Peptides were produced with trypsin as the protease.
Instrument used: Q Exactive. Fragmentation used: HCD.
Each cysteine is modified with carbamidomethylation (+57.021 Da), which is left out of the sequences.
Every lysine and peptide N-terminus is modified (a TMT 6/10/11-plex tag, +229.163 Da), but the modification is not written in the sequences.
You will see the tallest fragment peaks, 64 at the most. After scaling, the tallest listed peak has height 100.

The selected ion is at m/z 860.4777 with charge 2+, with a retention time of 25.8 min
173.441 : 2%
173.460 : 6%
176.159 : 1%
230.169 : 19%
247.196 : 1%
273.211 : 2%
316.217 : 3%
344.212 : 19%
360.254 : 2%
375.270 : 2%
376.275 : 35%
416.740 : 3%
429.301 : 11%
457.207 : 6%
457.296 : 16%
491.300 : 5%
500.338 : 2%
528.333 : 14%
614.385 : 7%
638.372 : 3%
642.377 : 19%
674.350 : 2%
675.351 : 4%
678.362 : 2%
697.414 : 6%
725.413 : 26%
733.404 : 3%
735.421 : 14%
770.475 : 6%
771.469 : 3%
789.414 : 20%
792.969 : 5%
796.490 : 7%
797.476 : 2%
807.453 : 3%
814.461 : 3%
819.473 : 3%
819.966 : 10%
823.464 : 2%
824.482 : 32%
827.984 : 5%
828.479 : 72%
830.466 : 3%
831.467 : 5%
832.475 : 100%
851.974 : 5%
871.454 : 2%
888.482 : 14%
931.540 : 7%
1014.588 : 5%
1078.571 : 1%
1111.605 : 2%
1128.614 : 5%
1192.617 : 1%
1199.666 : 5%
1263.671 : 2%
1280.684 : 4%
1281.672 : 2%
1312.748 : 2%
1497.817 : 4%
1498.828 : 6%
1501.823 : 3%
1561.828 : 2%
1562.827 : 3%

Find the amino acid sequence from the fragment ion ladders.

Precursor m/z 860.4777, charge 2+, neutral mass 1718.941 Da.

Start at 19.018 (water plus a proton) and follow the y series from the C-terminus:
y1 376.275: +357.257 = K(+229.16)
y2 491.300: +115.025 = D
y3 638.372: +147.072 = F
y4 735.421: +97.049 = P
y5 832.475: +97.054 = P
y6 931.540: +99.065 = V
y7 1078.571: +147.031 = M(+15.99)
y8 1192.617: +114.046 = N
y9 1263.671: +71.054 = A
From the last y ion up to MH+: 456.28 = a gap consistent with L/I + N, or Q + V, after taking off the terminal +229.16

b ladder (N-terminus first), start = proton (1.007):
b1 344.212: +343.205 = N with the terminal +229.16
b2 457.296: +113.084 = L/I
b3 528.333: +71.037 = A
b4 642.377: +114.044 = N
b5 789.414: +147.037 = M(+15.99)
b6 888.482: +99.068 = V

The peptide assignment is NIANM[Oxidation]VPPFDK, for which the calculated mass is 1718.943 Da. Caveat: nothing in these steps tells L from I.

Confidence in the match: very strong, 99%
Fragment annotation:
ion	m/z
whole tag	230.169
a1	316.217
b1	344.212
y1	376.275
y5^2	416.740
a2	429.301
internal PPFD	457.207
b2	457.296
y2	491.300
a3	500.338
b3	528.333
a4	614.385
y3	638.372
b4	642.377
b5-64	725.413
y4	735.421
b5	789.414
y5-18	814.461
b6-64	824.482
p-64^2	828.479
y5	832.475
p-17^2	851.974
b6-17	871.454
b6	888.482
y6	931.540
y7	1078.571
y8-64	1128.614
y8	1192.617
y9-64	1199.666
y9	1263.671
b10-64	1280.684
y10-64	1312.748